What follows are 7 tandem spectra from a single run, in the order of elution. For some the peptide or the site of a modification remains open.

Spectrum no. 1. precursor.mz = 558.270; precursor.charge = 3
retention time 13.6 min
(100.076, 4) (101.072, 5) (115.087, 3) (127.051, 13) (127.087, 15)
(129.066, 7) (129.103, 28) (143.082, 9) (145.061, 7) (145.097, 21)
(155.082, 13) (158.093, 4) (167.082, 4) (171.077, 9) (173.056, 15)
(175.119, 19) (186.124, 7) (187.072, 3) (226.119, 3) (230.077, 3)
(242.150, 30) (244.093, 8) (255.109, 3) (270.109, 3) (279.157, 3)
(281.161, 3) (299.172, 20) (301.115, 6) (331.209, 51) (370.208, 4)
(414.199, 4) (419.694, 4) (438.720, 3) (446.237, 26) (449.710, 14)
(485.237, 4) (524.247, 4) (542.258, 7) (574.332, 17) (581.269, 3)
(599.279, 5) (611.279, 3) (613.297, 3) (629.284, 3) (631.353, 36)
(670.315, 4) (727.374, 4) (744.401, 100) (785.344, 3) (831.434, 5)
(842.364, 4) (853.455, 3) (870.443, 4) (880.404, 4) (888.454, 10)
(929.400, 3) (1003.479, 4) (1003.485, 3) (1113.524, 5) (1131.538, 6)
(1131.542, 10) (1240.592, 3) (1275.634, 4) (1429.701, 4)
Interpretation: GDAGP(+15.99)KGADGSP(+15.99)GKDGVR
Conf.: 75%
Fragment annotation:
| m/z | ion |
|---|---|
| 744.401 | y7 |
| 331.209 | y3 |
| 631.353 | y6 |
| 242.150 | internal-P(+15.99)K |
| 446.237 | y4 |
| 299.172 | internal-GP(+15.99)K |
| 175.119 | y1 |
| 574.332 | y5 |
| 173.056 | b2 |
| 888.454 | y9 |
| 143.082 | internal-GP(+15.99)-CO |
| 171.077 | internal-GP(+15.99) |
| 244.093 | b3 |
| 186.124 | internal-KG |
| 145.061 | a2 |
| 542.258 | b6 |
| 129.066 | internal-AG |
| 301.115 | b4 |
| 1131.538 | y12 |
| 101.072 | internal-AG-CO |
| 831.434 | y8 |
| 1113.524 | y12-H2O |
| 599.279 | b7 |
| 524.247 | b6-H2O |
| 842.364 | b10 |
| 1429.701 | y15 |
| 414.199 | internal-P(+15.99)GKD |
| 727.374 | y7-NH3 |
| 870.443 | y9-H2O |
| 485.237 | internal-P(+15.99)KGAD |
| 670.315 | b8 |
| 370.208 | internal-AGP(+15.99)K |
| 1003.479 | y10 |
| 158.093 | y1-NH3 |
| 929.400 | b11 |
| 187.072 | internal-DA |
| 581.269 | b7-H2O |
| 785.344 | b9 |
| 279.157 | y5-NH3^2 |

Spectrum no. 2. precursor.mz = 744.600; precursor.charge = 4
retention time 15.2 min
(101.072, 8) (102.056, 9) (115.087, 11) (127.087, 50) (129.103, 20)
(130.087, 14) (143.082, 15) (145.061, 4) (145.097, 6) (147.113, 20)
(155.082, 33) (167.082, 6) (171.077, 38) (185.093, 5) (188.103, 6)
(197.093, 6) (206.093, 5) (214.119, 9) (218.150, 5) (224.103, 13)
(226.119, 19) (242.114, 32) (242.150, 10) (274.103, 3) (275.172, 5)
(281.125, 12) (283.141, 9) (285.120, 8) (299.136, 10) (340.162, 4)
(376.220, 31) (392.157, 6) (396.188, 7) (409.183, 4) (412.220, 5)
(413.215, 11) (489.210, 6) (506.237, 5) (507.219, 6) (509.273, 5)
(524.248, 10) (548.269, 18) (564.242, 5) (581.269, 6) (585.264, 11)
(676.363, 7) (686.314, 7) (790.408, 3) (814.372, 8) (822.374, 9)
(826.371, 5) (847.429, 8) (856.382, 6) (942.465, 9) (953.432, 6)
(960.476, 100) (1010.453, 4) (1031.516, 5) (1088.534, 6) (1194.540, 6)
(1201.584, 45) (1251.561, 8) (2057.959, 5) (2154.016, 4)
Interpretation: GPSGPQGPSGP(+15.99)P(+15.99)GPKGNSGEP(+15.99)GAP(+15.99)GNKGDTGAK
Conf.: 35%
Alternatives: GPSGPQGPSGPP(+15.99)GP(+15.99)KGNSGEP(+15.99)GAP(+15.99)GNKGDTGAK, probability 35%
Fragment annotation (first sequence):
| m/z | ion |
|---|---|
| 960.476 | y10 |
| 127.087 | a2 |
| 1201.584 | y13 |
| 171.077 | internal-GP(+15.99) |
| 155.082 | b2 |
| 242.114 | b3 |
| 376.220 | y4 |
| 129.103 | y1-H2O |
| 147.113 | y1 |
| 226.119 | internal-PQ |
| 548.269 | y6 |
| 143.082 | internal-GP(+15.99)-CO |
| 130.087 | y1-NH3 |
| 224.103 | b3-H2O |
| 281.125 | b4-H2O |
| 413.215 | internal-P(+15.99)GNK |
| 585.264 | internal-P(+15.99)GNKGD |
| 299.136 | b4 |
| 524.248 | b6 |
| 942.465 | y10-H2O |
| 283.141 | internal-GPQ |
| 102.056 | immonium E |
| 214.119 | a3 |
| 822.374 | b10 |
| 285.120 | internal-P(+15.99)GN |
| 814.372 | b19-H2O^2 |
| 101.072 | immonium Q |
| 847.429 | y9 |
| 396.188 | b5 |
| 676.363 | y7 |
| 1088.534 | y12 |
| 167.082 | internal-PS-H2O |
| 581.269 | b7 |
| 507.219 | b6-NH3 |
| 185.093 | internal-PS |
| 218.150 | y2 |
| 506.237 | b6-H2O |
| 509.273 | internal-P(+15.99)P(+15.99)GPK |
| 564.242 | b7-NH3 |
| 1031.516 | y11 |
| 275.172 | y3 |
| 2154.016 | y23 |
| 145.061 | internal-SG |
| 340.162 | internal-GPQG |
| 790.408 | y8 |
| 274.103 | internal-SGE |

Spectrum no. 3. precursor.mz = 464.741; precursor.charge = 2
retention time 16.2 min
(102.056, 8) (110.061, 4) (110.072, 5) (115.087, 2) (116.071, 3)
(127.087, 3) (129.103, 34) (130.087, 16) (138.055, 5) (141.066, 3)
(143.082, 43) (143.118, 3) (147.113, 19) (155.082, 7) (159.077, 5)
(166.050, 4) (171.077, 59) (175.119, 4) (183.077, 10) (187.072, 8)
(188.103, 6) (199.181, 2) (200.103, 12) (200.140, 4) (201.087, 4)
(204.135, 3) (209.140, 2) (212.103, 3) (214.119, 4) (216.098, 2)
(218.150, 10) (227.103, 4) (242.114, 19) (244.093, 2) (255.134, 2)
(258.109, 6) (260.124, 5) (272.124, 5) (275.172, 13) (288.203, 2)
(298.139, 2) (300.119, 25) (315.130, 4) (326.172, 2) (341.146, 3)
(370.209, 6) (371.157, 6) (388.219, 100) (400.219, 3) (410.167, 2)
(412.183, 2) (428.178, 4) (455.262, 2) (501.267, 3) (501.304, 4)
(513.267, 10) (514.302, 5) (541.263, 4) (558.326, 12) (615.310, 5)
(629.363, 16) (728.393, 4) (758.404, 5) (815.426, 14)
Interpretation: GP(+15.99)EAGTPVGK
Conf.: 65%
Alternatives: P(+15.99)GEAGTPVGK, probability 5%
Fragment annotation (first sequence):
| m/z | ion |
|---|---|
| 171.077 | b2 |
| 143.082 | a2 |
| 129.103 | y1-H2O |
| 300.119 | b3 |
| 147.113 | y1 |
| 629.363 | y7 |
| 130.087 | y1-NH3 |
| 558.326 | y6 |
| 102.056 | immonium E |
| 258.109 | internal-EAG |
| 371.157 | b4 |
| 758.404 | y8 |
| 272.124 | a3 |
| 501.304 | y5 |
| 428.178 | b5 |
| 204.135 | y2 |
| 410.167 | b5-H2O |

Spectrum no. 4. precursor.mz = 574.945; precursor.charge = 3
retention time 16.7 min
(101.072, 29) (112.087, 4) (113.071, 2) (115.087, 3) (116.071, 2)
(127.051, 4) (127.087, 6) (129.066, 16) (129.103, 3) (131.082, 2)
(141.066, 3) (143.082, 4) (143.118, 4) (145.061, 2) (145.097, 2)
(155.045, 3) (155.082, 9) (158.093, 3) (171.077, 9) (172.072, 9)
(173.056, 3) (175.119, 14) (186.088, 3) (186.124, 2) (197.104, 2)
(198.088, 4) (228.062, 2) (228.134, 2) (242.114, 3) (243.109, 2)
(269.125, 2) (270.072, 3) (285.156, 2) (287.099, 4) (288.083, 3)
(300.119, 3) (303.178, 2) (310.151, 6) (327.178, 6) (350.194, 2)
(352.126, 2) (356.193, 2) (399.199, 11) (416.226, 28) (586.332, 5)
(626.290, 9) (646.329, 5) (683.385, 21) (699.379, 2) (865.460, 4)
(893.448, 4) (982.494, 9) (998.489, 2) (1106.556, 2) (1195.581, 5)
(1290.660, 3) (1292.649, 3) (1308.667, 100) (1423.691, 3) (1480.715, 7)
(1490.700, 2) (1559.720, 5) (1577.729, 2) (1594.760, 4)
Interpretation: GANGDP(+15.99)GRPGEP(+15.99)GLP(+15.99)GAR
Conf.: 30%
Alternatives: GANGDP(+15.99)GRP(+15.99)GEPGLP(+15.99)GAR, probability 25%; GANGDPGRP(+15.99)GEP(+15.99)GLP(+15.99)GAR, probability 20%
Fragment annotation (first sequence):
| m/z | ion |
|---|---|
| 1308.667 | y13 |
| 101.072 | a2 |
| 416.226 | y4 |
| 129.066 | b2 |
| 175.119 | y1 |
| 399.199 | y4-NH3 |
| 172.072 | internal-NG |
| 982.494 | y10 |
| 171.077 | internal-P(+15.99)G |
| 155.082 | internal-PG |
| 1480.715 | y15 |
| 327.178 | internal-P(+15.99)GR |
| 127.087 | internal-PG-CO |
| 586.332 | y6 |
| 646.329 | y13-NH3^2 |
| 143.082 | internal-P(+15.99)G-CO |
| 112.087 | immonium R-NH3 |
| 287.099 | internal-NGD |
| 1594.760 | y16 |
| 158.093 | y1-NH3 |
| 173.056 | internal-GD |
| 242.114 | internal-P(+15.99)GA |
| 1290.660 | y13-H2O |
| 186.088 | internal-AN |
| 1423.691 | y14 |
| 300.119 | internal-GEP(+15.99) |
| 1577.729 | y16-NH3 |
| 145.061 | internal-GD-CO |
| 350.194 | y7^2 |
| 303.178 | y3 |
| 243.109 | b3 |
| 699.379 | y7 |
| 285.156 | y6-NH3^2 |

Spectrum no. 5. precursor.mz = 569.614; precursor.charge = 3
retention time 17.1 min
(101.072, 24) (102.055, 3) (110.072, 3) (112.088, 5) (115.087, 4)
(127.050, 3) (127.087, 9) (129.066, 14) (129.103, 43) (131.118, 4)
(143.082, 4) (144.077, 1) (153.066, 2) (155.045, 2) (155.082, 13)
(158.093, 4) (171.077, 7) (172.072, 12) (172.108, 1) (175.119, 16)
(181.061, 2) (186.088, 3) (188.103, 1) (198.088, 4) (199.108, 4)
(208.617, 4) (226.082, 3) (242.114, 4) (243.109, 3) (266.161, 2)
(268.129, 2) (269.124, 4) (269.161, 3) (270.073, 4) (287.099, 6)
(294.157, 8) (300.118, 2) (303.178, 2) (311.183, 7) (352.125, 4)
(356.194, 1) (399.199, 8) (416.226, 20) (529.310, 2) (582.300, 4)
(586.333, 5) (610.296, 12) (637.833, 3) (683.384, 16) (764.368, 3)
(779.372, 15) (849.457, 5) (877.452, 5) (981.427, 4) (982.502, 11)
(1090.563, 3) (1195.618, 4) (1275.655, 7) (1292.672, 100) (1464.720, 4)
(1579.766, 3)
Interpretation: GANGDPGRP(+15.99)GEPGLP(+15.99)GAR
Conf.: 70%
Fragment annotation:
| m/z | ion |
|---|---|
| 1292.672 | y13 |
| 101.072 | a2 |
| 416.226 | y4 |
| 175.119 | y1 |
| 683.384 | y7 |
| 129.066 | b2 |
| 155.082 | internal-PG |
| 172.072 | internal-NG |
| 610.296 | internal-PGRP(+15.99)GE |
| 982.502 | y10 |
| 127.087 | internal-PG-CO |
| 399.199 | y4-NH3 |
| 1275.655 | y13-NH3 |
| 171.077 | internal-P(+15.99)G |
| 311.183 | internal-PGR |
| 287.099 | internal-NGD |
| 586.333 | y6 |
| 112.088 | immonium R-NH3 |
| 1195.618 | y12 |
| 158.093 | y1-NH3 |
| 208.617 | y4^2 |
| 1464.720 | y15 |
| 242.114 | internal-P(+15.99)GA |
| 143.082 | internal-P(+15.99)G-CO |
| 637.833 | y13-H2O^2 |
| 243.109 | b3 |
| 226.082 | b3-NH3 |
| 186.088 | internal-AN |
| 102.055 | immonium E |
| 529.310 | y5 |
| 303.178 | y3 |
| 300.118 | internal-P(+15.99)GE |
| 144.077 | internal-NG-CO |

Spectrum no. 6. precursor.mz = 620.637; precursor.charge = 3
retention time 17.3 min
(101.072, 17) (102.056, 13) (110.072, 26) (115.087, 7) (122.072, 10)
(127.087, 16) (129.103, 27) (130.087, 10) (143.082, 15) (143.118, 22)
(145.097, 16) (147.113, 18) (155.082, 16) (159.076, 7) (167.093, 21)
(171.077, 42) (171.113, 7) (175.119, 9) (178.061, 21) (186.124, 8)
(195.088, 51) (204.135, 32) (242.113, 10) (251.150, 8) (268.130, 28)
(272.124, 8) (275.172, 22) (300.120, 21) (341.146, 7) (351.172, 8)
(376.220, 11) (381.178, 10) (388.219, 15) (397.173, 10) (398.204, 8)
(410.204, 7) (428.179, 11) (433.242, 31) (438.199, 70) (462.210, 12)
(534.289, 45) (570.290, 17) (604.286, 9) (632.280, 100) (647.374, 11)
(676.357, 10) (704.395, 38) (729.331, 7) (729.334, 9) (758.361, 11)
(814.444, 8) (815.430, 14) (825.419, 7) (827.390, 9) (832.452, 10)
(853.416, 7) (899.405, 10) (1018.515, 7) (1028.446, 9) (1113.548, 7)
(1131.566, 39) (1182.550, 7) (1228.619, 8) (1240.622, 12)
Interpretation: GHP(+15.99)GPP(+15.99)GPP(+15.99)GEQGLTGTAGK
Conf.: 70%
Fragment annotation:
| m/z | ion |
|---|---|
| 632.280 | b7 |
| 438.199 | internal-P(+15.99)GPP(+15.99)G |
| 195.088 | b2 |
| 534.289 | y6 |
| 171.077 | internal-P(+15.99)G |
| 1131.566 | y12 |
| 704.395 | y8 |
| 204.135 | y2 |
| 433.242 | y5 |
| 268.130 | internal-P(+15.99)GP |
| 129.103 | y1-H2O |
| 110.072 | immonium H |
| 143.118 | internal-GL-CO |
| 275.172 | y3 |
| 167.093 | a2 |
| 300.120 | internal-P(+15.99)GE |
| 147.113 | y1 |
| 101.072 | immonium Q |
| 127.087 | internal-GP-CO |
| 155.082 | internal-GP |
| 143.082 | internal-P(+15.99)G-CO |
| 815.430 | y9-NH3 |
| 102.056 | immonium E |
| 462.210 | b5 |
| 428.179 | internal-P(+15.99)GEQ |
| 647.374 | y7 |
| 376.220 | y4 |
| 381.178 | internal-P(+15.99)GPP(+15.99) |
| 397.173 | internal-PP(+15.99)GE |
| 899.405 | b10 |
| 832.452 | y9 |
| 130.087 | y1-NH3 |
| 604.286 | a7 |
| 1028.446 | b11 |
| 186.124 | y2-H2O |
| 814.444 | y9-H2O |
| 1228.619 | y13 |
| 159.076 | internal-TG |
| 171.113 | internal-GL |
| 729.331 | b8 |
| 1018.515 | y11 |
| 1113.548 | y12-H2O |

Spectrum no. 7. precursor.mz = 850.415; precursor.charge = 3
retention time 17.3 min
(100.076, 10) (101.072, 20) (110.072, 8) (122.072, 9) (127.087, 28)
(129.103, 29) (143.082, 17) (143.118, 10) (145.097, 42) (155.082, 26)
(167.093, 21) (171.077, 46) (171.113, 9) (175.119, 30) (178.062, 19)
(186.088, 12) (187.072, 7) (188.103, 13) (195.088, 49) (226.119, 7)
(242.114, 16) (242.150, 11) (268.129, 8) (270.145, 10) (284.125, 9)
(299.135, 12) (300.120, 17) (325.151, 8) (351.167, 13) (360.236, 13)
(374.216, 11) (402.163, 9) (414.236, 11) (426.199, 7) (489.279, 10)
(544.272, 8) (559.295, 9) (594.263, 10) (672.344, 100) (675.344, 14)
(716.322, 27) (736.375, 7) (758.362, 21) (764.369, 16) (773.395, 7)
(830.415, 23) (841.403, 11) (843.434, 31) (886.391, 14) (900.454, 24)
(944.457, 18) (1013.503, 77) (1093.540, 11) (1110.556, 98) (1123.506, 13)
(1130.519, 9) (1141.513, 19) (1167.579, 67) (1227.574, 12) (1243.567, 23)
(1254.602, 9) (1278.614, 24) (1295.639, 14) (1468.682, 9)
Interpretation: GDTGAKGEP(+15.99)GPTGIQGPP(+15.99)GPAGEEGKR
Conf.: 70%
Fragment annotation:
| m/z | ion |
|---|---|
| 1110.556 | y11 |
| 1013.503 | y10 |
| 1167.579 | y12 |
| 843.434 | y8 |
| 175.119 | y1 |
| 716.322 | b8 |
| 1278.614 | y13-NH3 |
| 900.454 | y9 |
| 101.072 | immonium Q |
| 1141.513 | b13 |
| 300.120 | internal-GEP(+15.99) |
| 1295.639 | y13 |
| 886.391 | b10 |
| 675.344 | y6 |
| 360.236 | y3 |
| 1123.506 | b13-H2O |
| 1093.540 | y11-NH3 |
| 489.279 | y4 |
| 1254.602 | b14 |
| 402.163 | b5 |
| 268.129 | internal-P(+15.99)GP |
| 325.151 | internal-GPP(+15.99)G |
| 226.119 | internal-GPA |
| 426.199 | internal-P(+15.99)GPTG |

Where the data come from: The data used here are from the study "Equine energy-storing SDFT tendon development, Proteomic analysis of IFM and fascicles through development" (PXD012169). Derived from Equus caballus. The sample: material: superficial digital flexor tendon fascicles; time: foetus (6-9 months gestation). The digestion used trypsin. Spectra from Q Exactive.